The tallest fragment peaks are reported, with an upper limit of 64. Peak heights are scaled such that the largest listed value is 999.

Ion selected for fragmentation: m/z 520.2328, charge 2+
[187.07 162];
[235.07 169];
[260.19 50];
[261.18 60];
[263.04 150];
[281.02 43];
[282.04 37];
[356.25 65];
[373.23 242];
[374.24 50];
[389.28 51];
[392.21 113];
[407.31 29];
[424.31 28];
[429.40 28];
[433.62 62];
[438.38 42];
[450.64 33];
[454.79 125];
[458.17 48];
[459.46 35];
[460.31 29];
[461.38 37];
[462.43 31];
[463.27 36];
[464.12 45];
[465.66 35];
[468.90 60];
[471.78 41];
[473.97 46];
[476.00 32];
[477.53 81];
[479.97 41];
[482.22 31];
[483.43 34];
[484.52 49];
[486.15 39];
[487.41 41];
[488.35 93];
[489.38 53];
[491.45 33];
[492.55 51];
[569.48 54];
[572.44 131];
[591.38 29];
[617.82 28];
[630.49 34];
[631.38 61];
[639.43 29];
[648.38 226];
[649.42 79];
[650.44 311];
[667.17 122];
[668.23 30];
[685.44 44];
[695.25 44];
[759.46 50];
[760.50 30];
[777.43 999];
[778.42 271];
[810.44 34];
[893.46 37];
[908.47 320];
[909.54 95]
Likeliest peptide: MMEQFPEK
How sure: 99%
PTMs: none | Chemical formula: C45H70N10O14S2 | Precursor error: -0.4 ppm | Matched intensity: 55% | From protein: Inorganic pyrophosphatase (ppa, Q5ZZT5) | Specificity: one end was not made by the enzyme | Residues the ladder does not order: Q4-F5, P6-E7
Marked peaks: 777.43 y6 | 908.47 y7 | 778.42 y6 isotope | 373.23 y3 | 648.38 y5 | 235.07 a2 | 263.04 b2 | 454.79 y7++ | 667.17 b5 | 392.21 b3 | 909.54 y7 isotope | 356.25 y3-NH3 | 631.38 y5-NH3 | 759.46 y6-H2O | 893.46 b7 | 668.23 b5 isotope | 760.50 y6-H2O isotope

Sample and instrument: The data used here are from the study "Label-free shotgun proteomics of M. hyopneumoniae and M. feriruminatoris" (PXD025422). Organisms in this study: Mesomycoplasma hyopneumoniae 232 and Mycoplasma feriruminatoris. Sample details: strain: 232; material: cells; medium: Hayflick medium without glucose with 0.5% sodium pyruvate; time: 48 h growth. Enzymatic digestion was performed using trypsin. Peptides were fragmented with CID and the spectra were recorded on LTQ Orbitrap Velos. The fragment scans are low resolution (about ±0.5 m/z).